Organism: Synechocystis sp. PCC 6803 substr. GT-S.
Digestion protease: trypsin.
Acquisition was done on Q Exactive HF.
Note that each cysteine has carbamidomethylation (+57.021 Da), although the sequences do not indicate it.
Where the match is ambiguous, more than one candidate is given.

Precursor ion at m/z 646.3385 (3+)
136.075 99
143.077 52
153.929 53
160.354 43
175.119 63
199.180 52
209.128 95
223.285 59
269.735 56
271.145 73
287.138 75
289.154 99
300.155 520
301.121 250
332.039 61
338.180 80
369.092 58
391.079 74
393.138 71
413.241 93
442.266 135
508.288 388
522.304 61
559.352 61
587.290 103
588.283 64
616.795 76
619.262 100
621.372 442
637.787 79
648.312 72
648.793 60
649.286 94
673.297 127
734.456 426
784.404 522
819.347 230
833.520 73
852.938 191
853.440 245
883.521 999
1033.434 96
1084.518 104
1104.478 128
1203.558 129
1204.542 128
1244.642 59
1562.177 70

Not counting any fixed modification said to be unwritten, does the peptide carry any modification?
Nope.

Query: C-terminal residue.
Arginine, i.e. R.

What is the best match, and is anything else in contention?
* SRSTEEEVDAVILAVYR (high)

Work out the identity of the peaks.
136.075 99 immonium Y
143.077 52 n/a
153.929 53 n/a
160.354 43 n/a
175.119 63 y1
199.180 52 n/a
209.128 95 n/a
223.285 59 n/a
269.735 56 n/a
271.145 73 n/a
287.138 75 n/a
289.154 99 n/a
300.155 520 n/a
301.121 250 n/a
332.039 61 n/a
338.180 80 y2
369.092 58 n/a
391.079 74 n/a
393.138 71 n/a
413.241 93 n/a
442.266 135 n/a
508.288 388 y4
522.304 61 n/a
559.352 61 n/a
587.290 103 n/a
588.283 64 n/a
616.795 76 n/a
619.262 100 n/a
621.372 442 y5
637.787 79 n/a
648.312 72 n/a
648.793 60 n/a
649.286 94 n/a
673.297 127 n/a
734.456 426 y6
784.404 522 n/a
819.347 230 b7
833.520 73 y7
852.938 191 n/a
853.440 245 n/a
883.521 999 n/a
1033.434 96 b9
1084.518 104 n/a
1104.478 128 b10
1203.558 129 b11
1204.542 128 n/a
1244.642 59 n/a
1562.177 70 n/a

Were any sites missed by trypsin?
The peptide has 1, after R2.